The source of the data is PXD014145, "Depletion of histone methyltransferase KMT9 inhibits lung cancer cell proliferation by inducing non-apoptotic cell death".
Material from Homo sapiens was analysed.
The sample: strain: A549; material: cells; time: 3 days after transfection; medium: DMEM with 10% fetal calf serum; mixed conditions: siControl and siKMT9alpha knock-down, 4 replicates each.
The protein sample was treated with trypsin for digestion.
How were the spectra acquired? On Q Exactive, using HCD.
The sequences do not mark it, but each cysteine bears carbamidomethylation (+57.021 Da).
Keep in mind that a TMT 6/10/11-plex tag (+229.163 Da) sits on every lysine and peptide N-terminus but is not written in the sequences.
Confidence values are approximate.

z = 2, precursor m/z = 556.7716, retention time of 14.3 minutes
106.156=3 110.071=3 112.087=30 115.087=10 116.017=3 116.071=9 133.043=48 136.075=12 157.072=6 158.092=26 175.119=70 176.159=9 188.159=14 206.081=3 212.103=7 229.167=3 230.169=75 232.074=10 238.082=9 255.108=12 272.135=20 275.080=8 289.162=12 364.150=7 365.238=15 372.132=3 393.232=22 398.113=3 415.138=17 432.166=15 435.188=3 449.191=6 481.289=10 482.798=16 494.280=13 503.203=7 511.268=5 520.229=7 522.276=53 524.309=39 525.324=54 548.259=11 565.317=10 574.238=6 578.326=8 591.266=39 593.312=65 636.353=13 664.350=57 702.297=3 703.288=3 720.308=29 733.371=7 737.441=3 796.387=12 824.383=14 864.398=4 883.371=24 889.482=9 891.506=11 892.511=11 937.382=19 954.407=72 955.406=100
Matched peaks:
ion	m/z
y1	175.119
y2	289.162
y3	449.191
y4	520.229
y5	591.266
y6	720.308
b1	393.232
b2	522.276
b3	593.312
b4	664.350
b5	824.383
y1-NH3	158.092
y2-NH3	272.135
y3-NH3	432.166
y4-NH3	503.203
y5-NH3	574.238
y6-H2O	702.297
y6-NH3	703.288
a1	365.238
a2	494.280
a3	565.317
a4	636.353
a5	796.387
p-NH3 2+	548.259
internal AC	232.074
internal CN	275.080
Imm-R-NH3	112.087
Imm-C(cam)	133.043
Imm-Y	136.075
intact tag	230.169
Possible peptides:
1) YEAACNR (99%)
PTMs: only the fixed ones | Theoretical neutral mass: 1111.5283 Da | Error: +0.3 ppm | Explained intensity: 58% | Backbone bonds with an ion: 6 of 6 | Neutral mass: 1111.529 Da